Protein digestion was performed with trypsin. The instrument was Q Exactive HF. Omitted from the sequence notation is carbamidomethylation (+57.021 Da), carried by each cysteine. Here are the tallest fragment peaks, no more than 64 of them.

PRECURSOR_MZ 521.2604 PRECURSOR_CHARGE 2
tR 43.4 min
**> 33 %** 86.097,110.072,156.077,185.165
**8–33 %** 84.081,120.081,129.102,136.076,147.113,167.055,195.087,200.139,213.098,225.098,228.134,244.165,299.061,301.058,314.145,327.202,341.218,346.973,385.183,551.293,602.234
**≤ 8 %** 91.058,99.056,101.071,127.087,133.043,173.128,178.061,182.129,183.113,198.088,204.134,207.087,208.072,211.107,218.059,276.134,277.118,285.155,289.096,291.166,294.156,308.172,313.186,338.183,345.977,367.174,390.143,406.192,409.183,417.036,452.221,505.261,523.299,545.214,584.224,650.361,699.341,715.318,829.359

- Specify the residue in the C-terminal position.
  Histidine, symbol H.

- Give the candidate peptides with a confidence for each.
  * LVNLGCATGH - confident

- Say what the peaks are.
  86.097 imm(L/I); 185.165 a2; 156.077 y1; 110.072 imm(H); 213.098 y2; 200.139 int(NL-CO); 314.145 y3; 602.234 y6; 228.134 int(NL); 327.202 b3; 195.087 y2-H2O; 385.183 y4; 285.155 int(NLG); 545.214 y5; 584.224 y6-H2O; 218.059 int(GC); 133.043 imm(C(cam)); 715.318 y7; 390.143 int(GCAT); 829.359 y8; 289.096 int(GCA); 367.174 y4-H2O

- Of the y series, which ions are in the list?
  y1, y2, y3, y4, y5, y6, y7 and y8.

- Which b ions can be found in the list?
  b3.